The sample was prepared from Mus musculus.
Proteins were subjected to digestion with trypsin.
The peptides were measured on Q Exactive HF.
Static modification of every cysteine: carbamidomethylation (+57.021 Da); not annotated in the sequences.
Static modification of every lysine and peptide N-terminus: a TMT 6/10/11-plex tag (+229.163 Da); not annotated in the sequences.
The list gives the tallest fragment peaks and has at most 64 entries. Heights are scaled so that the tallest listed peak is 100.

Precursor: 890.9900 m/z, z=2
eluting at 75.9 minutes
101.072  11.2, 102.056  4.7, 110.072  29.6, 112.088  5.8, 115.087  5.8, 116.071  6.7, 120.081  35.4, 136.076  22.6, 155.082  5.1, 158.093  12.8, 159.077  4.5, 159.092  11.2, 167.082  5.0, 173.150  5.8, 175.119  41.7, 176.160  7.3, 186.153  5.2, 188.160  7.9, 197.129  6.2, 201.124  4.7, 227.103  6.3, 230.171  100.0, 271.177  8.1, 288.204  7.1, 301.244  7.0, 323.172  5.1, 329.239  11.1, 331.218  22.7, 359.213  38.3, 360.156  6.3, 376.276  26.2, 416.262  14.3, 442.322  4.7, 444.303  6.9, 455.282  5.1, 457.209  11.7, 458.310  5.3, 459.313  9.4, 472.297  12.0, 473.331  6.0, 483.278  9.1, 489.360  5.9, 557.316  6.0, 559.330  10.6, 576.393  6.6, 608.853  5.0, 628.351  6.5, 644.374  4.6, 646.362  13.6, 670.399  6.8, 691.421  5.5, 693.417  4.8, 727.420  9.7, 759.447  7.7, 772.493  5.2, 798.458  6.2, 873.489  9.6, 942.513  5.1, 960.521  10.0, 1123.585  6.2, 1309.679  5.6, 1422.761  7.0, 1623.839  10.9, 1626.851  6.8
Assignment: ELSSLNSYLEQLR (prob. 99%)
Modifications: only the fixed ones
Molecular formula: C75[13C]4H130N19[15N]O26
Calculated monoisotopic mass: 1779.9570 Da
Mass error: +4.8 ppm
Bonds covered: 11 of 12
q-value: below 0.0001
Protein: Tripartite motif-containing protein 72 (Trim72, Q1XH17)
Observed mass: 1779.965 Da
Order not fixed by the main ion series: L9-E10
Assigned peaks:
101.072  11.2 (immonium Q), 102.056  4.7 (immonium E), 110.072  29.6 (n/a), 112.088  5.8 (immonium R-NH3), 115.087  5.8 (n/a), 116.071  6.7 (n/a), 120.081  35.4 (n/a), 136.076  22.6 (immonium Y), 155.082  5.1 (n/a), 158.093  12.8 (y1-NH3), 159.077  4.5 (n/a), 159.092  11.2 (n/a), 167.082  5.0 (n/a), 173.150  5.8 (n/a), 175.119  41.7 (y1), 176.160  7.3 (n/a), 186.153  5.2 (n/a), 188.160  7.9 (n/a), 197.129  6.2 (n/a), 201.124  4.7 (n/a), 227.103  6.3 (n/a), 230.171  100.0 (tag ion), 271.177  8.1 (y2-NH3), 288.204  7.1 (y2), 301.244  7.0 (n/a), 323.172  5.1 (n/a), 329.239  11.1 (n/a), 331.218  22.7 (a1), 359.213  38.3 (b1), 360.156  6.3 (n/a), 376.276  26.2 (n/a), 416.262  14.3 (y3), 442.322  4.7 (n/a), 444.303  6.9 (a2), 455.282  5.1 (n/a), 457.209  11.7 (n/a), 458.310  5.3 (n/a), 459.313  9.4 (n/a), 472.297  12.0 (b2), 473.331  6.0 (n/a), 483.278  9.1 (n/a), 489.360  5.9 (n/a), 557.316  6.0 (n/a), 559.330  10.6 (b3), 576.393  6.6 (n/a), 608.853  5.0 (n/a), 628.351  6.5 (b4-H2O), 644.374  4.6 (n/a), 646.362  13.6 (b4), 670.399  6.8 (n/a), 691.421  5.5 (n/a), 693.417  4.8 (n/a), 727.420  9.7 (n/a), 759.447  7.7 (b5), 772.493  5.2 (n/a), 798.458  6.2 (n/a), 873.489  9.6 (b6), 942.513  5.1 (b7-H2O), 960.521  10.0 (b7), 1123.585  6.2 (b8), 1309.679  5.6 (y11), 1422.761  7.0 (y12), 1623.839  10.9 (n/a), 1626.851  6.8 (n/a)